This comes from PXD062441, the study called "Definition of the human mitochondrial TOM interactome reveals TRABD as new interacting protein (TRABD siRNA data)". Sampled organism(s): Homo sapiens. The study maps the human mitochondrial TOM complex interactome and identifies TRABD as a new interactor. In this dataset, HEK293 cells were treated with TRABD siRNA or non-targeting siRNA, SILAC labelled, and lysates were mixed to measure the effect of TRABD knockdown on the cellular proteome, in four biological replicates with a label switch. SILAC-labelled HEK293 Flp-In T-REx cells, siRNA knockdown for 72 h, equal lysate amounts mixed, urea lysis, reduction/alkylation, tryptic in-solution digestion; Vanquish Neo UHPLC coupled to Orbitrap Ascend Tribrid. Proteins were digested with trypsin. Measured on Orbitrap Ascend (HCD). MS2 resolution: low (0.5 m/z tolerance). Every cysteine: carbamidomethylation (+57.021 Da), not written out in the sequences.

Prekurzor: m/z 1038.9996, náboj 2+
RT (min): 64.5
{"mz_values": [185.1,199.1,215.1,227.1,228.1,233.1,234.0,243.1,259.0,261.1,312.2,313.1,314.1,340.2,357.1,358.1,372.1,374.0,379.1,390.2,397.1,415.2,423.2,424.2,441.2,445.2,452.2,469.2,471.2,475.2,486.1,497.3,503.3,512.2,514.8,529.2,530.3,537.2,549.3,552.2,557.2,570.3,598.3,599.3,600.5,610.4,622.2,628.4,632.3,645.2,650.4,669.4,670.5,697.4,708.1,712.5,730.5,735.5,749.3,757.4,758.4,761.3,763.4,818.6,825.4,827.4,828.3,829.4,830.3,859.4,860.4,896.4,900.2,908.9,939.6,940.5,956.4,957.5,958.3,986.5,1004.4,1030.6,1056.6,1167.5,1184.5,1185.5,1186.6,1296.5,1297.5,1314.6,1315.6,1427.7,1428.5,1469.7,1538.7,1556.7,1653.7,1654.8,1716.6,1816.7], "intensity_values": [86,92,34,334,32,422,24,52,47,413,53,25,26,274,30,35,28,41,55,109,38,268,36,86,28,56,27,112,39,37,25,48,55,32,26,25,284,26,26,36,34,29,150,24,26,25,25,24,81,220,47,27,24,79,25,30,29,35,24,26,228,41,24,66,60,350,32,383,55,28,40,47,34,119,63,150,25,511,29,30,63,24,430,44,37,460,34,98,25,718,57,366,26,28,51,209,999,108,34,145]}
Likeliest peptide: IFYPEIEEVQALDDTER(+10.01)
P(correct): 99%
Chemical formula: C86[13C]6H139N17[15N]4O33; Monoisotopic mass: 2075.9927 Da; Precursor error: -3.9 ppm; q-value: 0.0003; Precursor neutral mass: 2075.985 Da; Order not shown by the fragments: I1-F2
Assignments: 185.1: y1; 233.1: a2; 243.1: b2-H2O; 261.1: b2; 314.1: y2; 397.1: y3-H2O; 415.2: y3; 424.2: b3; 503.3: b4-H2O; 512.2: y4-H2O; 530.3: y4; 632.3: b5-H2O; 645.2: y5; 650.4: b5; 735.5: a6; 758.4: y6; 763.4: b6; 827.4: y14++; 829.4: y7; 830.3: y7 M+1; 908.9: y15++; 940.5: y8-NH3; 957.5: y8; 958.3: y8 M+1; 1056.6: y9; 1167.5: y10-H2O; 1185.5: y10; 1186.6: y10 M+1; 1296.5: y11-H2O; 1314.6: y11; 1315.6: y11 M+1; 1427.7: y12; 1428.5: y12 M+1; 1538.7: y13-H2O; 1556.7: y13; 1653.7: y14; 1654.8: y14 M+1; 1816.7: y15